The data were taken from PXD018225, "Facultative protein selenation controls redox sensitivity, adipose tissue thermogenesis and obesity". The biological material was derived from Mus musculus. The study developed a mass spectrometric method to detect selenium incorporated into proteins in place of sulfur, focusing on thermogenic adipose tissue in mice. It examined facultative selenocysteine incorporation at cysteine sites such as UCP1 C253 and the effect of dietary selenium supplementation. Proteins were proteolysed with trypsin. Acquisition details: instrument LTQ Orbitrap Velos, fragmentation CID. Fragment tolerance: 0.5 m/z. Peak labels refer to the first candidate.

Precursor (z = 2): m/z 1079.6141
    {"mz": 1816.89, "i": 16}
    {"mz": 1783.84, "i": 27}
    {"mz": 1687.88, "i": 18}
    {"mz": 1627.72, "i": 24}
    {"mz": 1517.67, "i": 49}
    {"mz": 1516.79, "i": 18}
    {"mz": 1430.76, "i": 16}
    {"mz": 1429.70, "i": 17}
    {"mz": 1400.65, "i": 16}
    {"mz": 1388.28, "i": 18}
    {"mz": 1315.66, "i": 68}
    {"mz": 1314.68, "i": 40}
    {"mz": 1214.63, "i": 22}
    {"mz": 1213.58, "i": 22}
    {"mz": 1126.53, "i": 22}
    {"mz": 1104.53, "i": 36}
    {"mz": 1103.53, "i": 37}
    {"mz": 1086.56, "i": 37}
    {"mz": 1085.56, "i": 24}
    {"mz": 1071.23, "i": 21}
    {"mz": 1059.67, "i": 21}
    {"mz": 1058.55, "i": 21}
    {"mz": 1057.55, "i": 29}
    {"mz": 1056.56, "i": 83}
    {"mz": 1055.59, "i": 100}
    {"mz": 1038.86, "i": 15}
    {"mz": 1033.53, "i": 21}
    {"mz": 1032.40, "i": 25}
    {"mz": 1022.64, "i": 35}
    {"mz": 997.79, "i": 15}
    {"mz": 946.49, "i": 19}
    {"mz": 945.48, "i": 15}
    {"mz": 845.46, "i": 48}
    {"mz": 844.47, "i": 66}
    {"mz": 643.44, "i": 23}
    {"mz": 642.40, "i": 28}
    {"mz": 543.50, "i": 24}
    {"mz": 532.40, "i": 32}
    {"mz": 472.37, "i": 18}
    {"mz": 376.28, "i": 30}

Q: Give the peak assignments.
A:
y1+ +K(+229.16) 376.28
y3+ +GV 532.40
y8+ 1055.59
y9+ +A 1126.53
y10+ +S 1213.58
y11+ +T 1314.68
y12+ +D 1429.70
y13+ +S 1516.79
b2+ +(+229.16)-IE 472.37
b4+ +AV 642.40
b6+ +SD 844.47
b7+ +T 945.48
b8+ +S 1032.40
b9+ +A 1103.53
b9-H2O+ 1085.56
y8+ isotope 1056.56
y12+ isotope 1430.76

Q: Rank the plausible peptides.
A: (+229.16)-IEAVSDTSAPQAQVGVK(+229.16)
Reliability: 99%
Close rivals: -

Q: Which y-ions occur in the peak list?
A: y1, y3, y8, y9, y10, y11, y12 and y13.